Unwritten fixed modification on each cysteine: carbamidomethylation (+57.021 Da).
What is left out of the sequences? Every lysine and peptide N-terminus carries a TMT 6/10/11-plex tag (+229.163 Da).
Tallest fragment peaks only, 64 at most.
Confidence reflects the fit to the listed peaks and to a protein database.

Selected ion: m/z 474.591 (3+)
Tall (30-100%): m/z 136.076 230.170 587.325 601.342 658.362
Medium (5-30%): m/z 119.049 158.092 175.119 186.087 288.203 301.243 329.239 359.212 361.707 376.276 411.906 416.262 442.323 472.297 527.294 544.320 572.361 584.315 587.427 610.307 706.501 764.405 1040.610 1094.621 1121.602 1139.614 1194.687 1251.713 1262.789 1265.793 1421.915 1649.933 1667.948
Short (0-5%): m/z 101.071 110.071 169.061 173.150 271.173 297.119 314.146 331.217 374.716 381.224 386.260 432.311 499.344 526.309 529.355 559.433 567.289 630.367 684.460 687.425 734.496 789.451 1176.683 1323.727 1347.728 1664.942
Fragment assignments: Q immonium (101.071), Y immonium (136.076), y1-NH3 (158.092), y1 (175.119), int GQ (186.087), tag ion (230.170), y2-NH3 (271.173), y2 (288.203), int GQQ (314.146), a1 (331.217), b1 (359.212), y3 (416.262), b2 (472.297), y4-H2O (526.309), y4-NH3 (527.294), y4 (544.320), y5-NH3 (584.315), b3 (587.325), y5 (601.342), a4 (630.367), b4 (658.362), y6 (764.405)
Candidate: EIDAYGQQLR, 0.99
Mods: only the fixed ones; Formula: C59[13C]4H101N16[15N]O20; Monoisotopic mass: 1420.7513 Da; Intensity explained: 63%; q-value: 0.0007; Protein: Envoplakin (EVPL, Q92817); Organism: Homo sapiens; Measured neutral mass: 1420.751 Da

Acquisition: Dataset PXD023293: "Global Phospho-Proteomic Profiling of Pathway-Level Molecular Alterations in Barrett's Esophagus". Biological source: Homo sapiens. The sample: material: esophageal biopsy; multiplexed: Barrett's esophagus, paired adjacent normal and non-Barrett's control biopsies. Peptides were produced with trypsin as the protease. Analysis was carried out on Q Exactive HF-X. Where isotope peaks gave a fragment's charge, it was converted to its singly charged m/z.